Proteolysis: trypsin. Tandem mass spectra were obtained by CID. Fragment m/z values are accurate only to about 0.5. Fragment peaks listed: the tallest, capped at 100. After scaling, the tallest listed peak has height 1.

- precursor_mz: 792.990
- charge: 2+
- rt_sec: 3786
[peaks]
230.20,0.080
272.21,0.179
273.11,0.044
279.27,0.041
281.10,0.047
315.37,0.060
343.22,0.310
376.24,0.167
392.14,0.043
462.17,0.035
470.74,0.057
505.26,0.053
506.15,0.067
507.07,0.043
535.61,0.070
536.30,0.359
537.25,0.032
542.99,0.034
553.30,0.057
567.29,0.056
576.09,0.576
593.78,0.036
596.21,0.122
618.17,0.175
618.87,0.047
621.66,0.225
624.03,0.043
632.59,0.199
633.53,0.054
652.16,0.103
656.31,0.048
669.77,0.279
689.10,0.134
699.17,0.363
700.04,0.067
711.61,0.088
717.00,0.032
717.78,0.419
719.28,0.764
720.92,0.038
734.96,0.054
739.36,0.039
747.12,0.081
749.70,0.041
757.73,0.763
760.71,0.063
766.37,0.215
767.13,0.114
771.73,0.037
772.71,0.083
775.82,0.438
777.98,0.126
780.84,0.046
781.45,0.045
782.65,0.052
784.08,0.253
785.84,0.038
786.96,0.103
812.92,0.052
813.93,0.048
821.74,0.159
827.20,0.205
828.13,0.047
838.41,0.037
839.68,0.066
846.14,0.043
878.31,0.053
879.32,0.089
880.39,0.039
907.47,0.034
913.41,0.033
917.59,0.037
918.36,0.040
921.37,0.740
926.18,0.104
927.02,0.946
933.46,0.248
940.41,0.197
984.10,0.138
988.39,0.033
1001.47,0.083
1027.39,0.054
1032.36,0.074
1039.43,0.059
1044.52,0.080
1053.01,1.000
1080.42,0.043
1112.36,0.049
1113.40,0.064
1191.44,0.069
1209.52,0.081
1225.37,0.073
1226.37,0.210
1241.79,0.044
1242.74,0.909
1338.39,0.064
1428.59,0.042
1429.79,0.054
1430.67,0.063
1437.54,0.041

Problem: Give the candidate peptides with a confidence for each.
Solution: (tmt)-LPLVSVNQEK(tmt) - confident, 99%

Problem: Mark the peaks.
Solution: 1242.74 = y9, 343.22 = b1, 784.08 = p-H2O²⁺, 933.46 = y6, 376.24 = y1, 1209.52 = b9, 747.12 = y4, 315.37 = a1, 553.30 = b3, 505.26 = y2, 739.36 = b5, 838.41 = b6

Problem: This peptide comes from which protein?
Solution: Calcium-activated potassium channel subunit alpha-1 (Kcnma1, Q08460), residues 957 to 966.

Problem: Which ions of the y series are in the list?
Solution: y1, y2, y4, y6 and y9.